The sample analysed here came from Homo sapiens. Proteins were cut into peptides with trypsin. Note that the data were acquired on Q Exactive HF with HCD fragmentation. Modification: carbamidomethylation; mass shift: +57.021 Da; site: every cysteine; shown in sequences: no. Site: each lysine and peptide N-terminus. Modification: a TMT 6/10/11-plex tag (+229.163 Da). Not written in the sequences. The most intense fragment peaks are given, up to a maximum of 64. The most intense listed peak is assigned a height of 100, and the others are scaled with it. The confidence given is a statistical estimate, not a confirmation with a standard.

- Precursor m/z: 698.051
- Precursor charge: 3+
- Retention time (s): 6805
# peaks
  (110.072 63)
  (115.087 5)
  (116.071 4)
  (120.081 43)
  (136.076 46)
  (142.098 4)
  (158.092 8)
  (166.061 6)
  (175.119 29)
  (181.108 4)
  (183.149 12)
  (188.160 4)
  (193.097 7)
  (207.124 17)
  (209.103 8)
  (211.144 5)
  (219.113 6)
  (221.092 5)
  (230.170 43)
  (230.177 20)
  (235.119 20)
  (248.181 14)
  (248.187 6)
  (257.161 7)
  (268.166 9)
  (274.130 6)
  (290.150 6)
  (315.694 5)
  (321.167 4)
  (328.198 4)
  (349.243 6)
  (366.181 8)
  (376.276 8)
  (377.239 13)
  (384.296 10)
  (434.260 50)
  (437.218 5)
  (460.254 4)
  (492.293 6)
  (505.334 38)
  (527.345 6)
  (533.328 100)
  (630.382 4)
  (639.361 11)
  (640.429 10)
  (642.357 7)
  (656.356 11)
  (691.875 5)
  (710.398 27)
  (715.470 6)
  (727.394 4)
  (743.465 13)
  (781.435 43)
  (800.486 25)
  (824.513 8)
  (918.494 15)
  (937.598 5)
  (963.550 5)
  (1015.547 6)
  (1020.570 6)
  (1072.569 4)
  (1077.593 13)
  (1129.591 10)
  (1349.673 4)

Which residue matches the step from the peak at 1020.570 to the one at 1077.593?
Gap 57.023: glycine (G), residue mass 57.021.

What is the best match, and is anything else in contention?
FGVPLGYGGPHAAFFAVR - very strong, 99%

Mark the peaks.
110.07: imm H
120.08: imm F
136.08: imm Y
158.09: y1-NH3
175.12: y1
181.11: int HA-CO
183.15: int PL-CO
193.10: int GY-CO
207.12: int PH-CO
209.10: int HA
211.14: int PL
219.11: int AF
221.09: int GY
230.17: tag ion
235.12: int PH
257.16: y2-NH3
268.17: int PLG
290.15: int AAF
328.20: y3-NH3
349.24: a1
366.18: int AFF
377.24: b1
434.26: b2
437.22: int AAFF
492.29: y4
505.33: a3
533.33: b3
630.38: b4
639.36: y5
656.36: b11^2+
691.88: b12^2+
710.40: y6
715.47: a5
727.39: b13^2+
743.47: b5
781.44: y7
800.49: b6
918.49: y8
963.55: b7
1015.55: y9
1020.57: b8
1072.57: y10
1077.59: b9
1129.59: y11
1349.67: y13

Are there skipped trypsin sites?
There are none.

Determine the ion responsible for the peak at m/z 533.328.
m/z 533.328 corresponds to b3, i.e. the first 3 residues (FGV), charge 1+.

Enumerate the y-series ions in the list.
y1, y4, y5, y6, y7, y8, y9, y10, y11 and y13.

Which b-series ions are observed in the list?
b1, b2, b3, b4, b5, b6, b7, b8, b9, b11, b12 and b13.